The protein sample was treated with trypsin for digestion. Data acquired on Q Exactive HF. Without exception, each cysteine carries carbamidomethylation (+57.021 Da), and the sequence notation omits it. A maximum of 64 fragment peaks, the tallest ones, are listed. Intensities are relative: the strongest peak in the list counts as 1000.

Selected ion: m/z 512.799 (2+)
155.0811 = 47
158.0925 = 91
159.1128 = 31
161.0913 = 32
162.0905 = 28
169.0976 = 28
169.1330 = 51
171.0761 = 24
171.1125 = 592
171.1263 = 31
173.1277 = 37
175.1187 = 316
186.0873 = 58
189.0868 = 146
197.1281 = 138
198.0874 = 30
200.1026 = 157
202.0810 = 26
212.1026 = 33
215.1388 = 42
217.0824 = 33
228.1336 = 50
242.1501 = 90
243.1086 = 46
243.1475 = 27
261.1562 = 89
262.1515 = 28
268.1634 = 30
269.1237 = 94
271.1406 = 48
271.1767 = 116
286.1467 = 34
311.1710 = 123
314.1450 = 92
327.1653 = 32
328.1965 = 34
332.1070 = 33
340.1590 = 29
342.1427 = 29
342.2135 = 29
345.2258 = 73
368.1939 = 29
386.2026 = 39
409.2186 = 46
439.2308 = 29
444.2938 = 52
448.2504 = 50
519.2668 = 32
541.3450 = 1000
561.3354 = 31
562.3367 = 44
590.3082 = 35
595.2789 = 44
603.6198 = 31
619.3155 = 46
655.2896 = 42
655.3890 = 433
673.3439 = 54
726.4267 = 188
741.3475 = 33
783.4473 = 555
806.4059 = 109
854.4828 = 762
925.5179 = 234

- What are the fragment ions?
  {"y1-NH3": 158.0925, "int(PV-CO)": 169.1330, "b2": 171.1125, "y1": 175.1187, "int(AN)": 186.0873, "int(PV)": 197.1281, "int(AAG)": 200.1026, "int(NP)": 212.1026, "b3": 242.1501, "int(GAN)": 243.1086, "int(PVA)": 268.1634, "int(AAGA)": 271.1406, "y5 2+": 271.1767, "int(NPV)": 311.1710, "int(AGAN)": 314.1450, "y6 2+": 328.1965, "int(GANP)": 340.1590, "y3": 345.2258, "y4": 444.2938, "y5": 541.3450, "y6": 655.3890, "y7": 726.4267, "y8": 783.4473, "y9": 854.4828, "y10": 925.5179}

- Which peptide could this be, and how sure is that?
  VAAGANPVAVR
Confidence: firm, 99%
Other contenders: none

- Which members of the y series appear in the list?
  y1, y3, y4, y5, y6, y7, y8, y9 and y10.

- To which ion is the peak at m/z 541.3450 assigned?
  That's y5 at m/z 541.3450, in other words the last 5 residues (PVAVR), charge 1+.